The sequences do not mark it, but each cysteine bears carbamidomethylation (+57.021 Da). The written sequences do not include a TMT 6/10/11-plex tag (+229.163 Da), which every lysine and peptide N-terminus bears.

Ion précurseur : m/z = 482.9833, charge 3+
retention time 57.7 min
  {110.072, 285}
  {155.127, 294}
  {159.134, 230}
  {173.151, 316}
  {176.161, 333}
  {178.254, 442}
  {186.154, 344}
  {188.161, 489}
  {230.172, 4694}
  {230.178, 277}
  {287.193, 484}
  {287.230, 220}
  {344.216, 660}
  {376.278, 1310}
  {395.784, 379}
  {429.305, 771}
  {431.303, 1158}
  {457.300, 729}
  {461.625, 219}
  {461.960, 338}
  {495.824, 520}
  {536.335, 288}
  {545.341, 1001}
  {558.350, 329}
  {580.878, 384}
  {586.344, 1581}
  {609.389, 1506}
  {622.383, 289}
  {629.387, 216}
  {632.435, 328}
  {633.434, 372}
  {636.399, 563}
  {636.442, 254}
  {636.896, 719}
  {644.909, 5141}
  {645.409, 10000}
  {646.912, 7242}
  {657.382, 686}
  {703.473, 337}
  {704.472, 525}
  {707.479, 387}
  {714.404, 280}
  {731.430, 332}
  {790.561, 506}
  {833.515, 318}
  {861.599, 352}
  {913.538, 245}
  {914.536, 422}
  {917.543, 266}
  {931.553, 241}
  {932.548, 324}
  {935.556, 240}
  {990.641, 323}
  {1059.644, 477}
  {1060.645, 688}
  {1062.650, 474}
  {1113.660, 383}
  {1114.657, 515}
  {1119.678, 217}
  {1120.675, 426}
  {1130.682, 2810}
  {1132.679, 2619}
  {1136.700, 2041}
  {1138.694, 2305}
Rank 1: GGIEAGKK
Certainty: almost certain
Competing matches: -
Mods: only the fixed ones
Chemical formula: C56[13C]12H118N13[15N]3O17
Precursor error: +7.3 ppm
Intensity explained: 25%
Precursor neutral mass: 1445.928 Da
Identified fragments: 230.172 [tag ion], 287.193 [b(1)], 344.216 [b(2)], 376.278 [y(1)], 395.784 [y(3)(2+)], 429.305 [a(3)], 431.303 [y(4)(2+)], 457.300 [b(3)], 495.824 [y(5)(2+)], 536.335 [b(7)(2+)], 558.350 [a(4)], 580.878 [y(7)(2+)], 586.344 [b(4)], 629.387 [a(5)], 657.382 [b(5)], 714.404 [b(6)], 790.561 [y(3)], 861.599 [y(4)], 990.641 [y(5)]

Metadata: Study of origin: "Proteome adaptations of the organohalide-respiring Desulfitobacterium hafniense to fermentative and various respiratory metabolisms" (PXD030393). In terms of species, the sample is from Desulfitobacterium hafniense DCB-2. Protein cleavage by trypsin. Which instrument and fragmentation? Orbitrap Fusion Lumos and HCD.